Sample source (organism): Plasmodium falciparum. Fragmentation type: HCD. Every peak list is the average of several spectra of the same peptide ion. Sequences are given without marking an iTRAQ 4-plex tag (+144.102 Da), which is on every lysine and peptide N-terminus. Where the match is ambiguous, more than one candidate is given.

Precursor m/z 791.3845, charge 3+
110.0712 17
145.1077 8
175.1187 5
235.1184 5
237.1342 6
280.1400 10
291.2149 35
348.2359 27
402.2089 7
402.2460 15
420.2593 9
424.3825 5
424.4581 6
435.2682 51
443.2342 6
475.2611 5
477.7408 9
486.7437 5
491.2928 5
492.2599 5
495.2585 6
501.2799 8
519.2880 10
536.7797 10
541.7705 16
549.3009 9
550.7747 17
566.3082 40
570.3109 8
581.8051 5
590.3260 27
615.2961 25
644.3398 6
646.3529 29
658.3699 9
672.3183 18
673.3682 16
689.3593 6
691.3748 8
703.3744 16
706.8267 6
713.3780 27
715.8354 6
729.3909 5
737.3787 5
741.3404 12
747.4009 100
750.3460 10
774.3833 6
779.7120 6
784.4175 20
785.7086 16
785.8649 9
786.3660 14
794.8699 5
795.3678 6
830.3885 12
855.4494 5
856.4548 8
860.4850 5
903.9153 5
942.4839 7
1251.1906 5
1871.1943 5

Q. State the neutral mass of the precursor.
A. Taking the proton mass 1.00728 off the m/z and then multiplying by 3 gives 2371.132 Da.

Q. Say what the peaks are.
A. 291.2149 -> y1, 348.2359 -> y2, 435.2682 -> y3, 566.3082 -> y4, 713.3780 -> y5, 784.4175 -> y6, 855.4494 -> y7, 942.4839 -> y8, 519.2880 -> b4, 590.3260 -> b5, 691.3748 -> b6, 443.2342 -> b8²⁺, 486.7437 -> b9²⁺, 550.7747 -> b10²⁺, 615.2961 -> b11²⁺, 672.3183 -> b12²⁺, 715.8354 -> b13²⁺, 794.8699 -> b15²⁺, 830.3885 -> b16²⁺, 903.9153 -> b17²⁺, 402.2089 -> b3-H2O, 501.2799 -> b4-H2O, 673.3682 -> b6-H2O, 477.7408 -> b9-H2O²⁺, 541.7705 -> b10-H2O²⁺, 706.8267 -> b13-H2O²⁺, 750.3460 -> b14-H2O²⁺, 785.8649 -> b15-H2O²⁺, 491.2928 -> a4, 785.7086 -> precursor-NH3³⁺, 110.0712 -> immonium H, 145.1077 -> intact tag, 786.3660 -> b15-H2O²⁺ iso1, 795.3678 -> b15²⁺ iso1

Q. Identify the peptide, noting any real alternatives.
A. SSTVATHGSQENSSAAFMSGK (confident, 99%)

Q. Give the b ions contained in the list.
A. b4, b5, b6, b8, b9, b10, b11, b12, b13, b15, b16 and b17.

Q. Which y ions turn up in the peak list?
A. y1, y2, y3, y4, y5, y6, y7 and y8.